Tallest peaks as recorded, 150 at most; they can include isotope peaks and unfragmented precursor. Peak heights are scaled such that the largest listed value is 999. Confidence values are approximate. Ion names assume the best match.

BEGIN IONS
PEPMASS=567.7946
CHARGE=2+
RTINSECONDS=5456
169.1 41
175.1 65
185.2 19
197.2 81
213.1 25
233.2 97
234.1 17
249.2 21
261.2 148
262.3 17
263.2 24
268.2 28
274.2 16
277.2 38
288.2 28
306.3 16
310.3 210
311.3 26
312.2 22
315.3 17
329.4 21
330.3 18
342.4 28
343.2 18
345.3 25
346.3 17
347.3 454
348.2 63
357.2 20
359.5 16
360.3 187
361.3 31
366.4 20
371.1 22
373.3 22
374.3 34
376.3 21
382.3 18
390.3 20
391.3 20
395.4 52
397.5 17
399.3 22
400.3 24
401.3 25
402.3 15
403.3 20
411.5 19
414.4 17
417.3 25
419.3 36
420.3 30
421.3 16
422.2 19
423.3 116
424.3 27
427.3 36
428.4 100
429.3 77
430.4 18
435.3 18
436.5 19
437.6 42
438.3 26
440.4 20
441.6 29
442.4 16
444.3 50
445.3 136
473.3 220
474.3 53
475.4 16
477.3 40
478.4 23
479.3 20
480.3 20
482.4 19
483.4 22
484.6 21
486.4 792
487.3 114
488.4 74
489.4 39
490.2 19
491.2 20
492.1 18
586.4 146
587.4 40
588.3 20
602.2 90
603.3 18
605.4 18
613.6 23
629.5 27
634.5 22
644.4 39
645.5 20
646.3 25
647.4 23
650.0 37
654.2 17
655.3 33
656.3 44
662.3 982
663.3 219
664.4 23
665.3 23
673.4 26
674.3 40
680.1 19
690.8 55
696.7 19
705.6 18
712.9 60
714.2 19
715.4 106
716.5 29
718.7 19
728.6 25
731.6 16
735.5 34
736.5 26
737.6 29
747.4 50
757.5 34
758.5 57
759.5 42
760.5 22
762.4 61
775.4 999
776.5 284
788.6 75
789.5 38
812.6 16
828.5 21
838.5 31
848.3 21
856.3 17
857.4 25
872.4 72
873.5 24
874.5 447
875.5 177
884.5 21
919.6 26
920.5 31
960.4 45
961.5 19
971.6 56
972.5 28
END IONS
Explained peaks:
175.1  y1 +R
347.3  y3 +GD
662.3  y6 +LSN[Deamidated]
775.4  y7 +L
874.5  y8 +V
971.6  y9 +P
486.4  y9²⁺
261.2  b2 +YP
360.3  b3 +V
473.3  b4 +L
586.4  b5 +L
673.4  b6 +S
788.6  b7 +N[Deamidated]
960.4  b9 +GD
644.4  y6-H2O
758.5  y7-NH3
828.5  b8-NH3
233.2  a2
445.3  a4
361.3  b3 iso1
474.3  b4 iso1
587.4  b5 iso1
645.5  y6-H2O iso1
663.3  y6 iso1
776.5  y7 iso1
789.5  b7 iso1
875.5  y8 iso1
961.5  b9 iso1
972.5  y9 iso1
Possible sequences:
1. YPVLLSN[Deamidated]GDR 98%
Formula: C50H79N13O17
Theoretical neutral mass: 1133.5717 Da
Precursor mass error: +2.6 ppm
Matched intensity: 60%
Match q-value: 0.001

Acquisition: The protease here was trypsin. Fragmentation was carried out by CID. Fragments were measured at unit resolution, so match them within 0.5 m/z.